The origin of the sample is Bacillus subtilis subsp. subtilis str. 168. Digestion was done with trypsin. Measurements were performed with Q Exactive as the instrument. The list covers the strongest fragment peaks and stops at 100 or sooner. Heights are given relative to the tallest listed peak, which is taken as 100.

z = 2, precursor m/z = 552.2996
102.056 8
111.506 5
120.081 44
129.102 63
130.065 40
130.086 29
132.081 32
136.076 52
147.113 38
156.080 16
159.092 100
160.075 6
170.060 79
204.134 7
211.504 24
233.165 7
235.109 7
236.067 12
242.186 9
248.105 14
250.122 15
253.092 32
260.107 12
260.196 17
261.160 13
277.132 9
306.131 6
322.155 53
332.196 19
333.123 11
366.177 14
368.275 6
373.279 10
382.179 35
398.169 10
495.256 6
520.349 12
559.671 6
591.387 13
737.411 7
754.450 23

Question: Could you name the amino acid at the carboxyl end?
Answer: K = lysine.

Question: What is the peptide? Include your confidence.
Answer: WYYAFLLK - 0.99

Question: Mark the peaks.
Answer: imm. F at 120.081; y1-H2O at 129.102; y1-NH3 at 130.086; imm. Y at 136.076; y1 at 147.113; imm. W at 159.092; int. FL-CO at 233.165; int. YA at 235.109; y2-H2O at 242.186; y2 at 260.196; int. FL at 261.160; a2 at 322.155; int. AFL at 332.196; y3 at 373.279; int. YAF at 382.179; int. YYA at 398.169; int. YAFL at 495.256; y4 at 520.349; y5 at 591.387; y6 at 754.450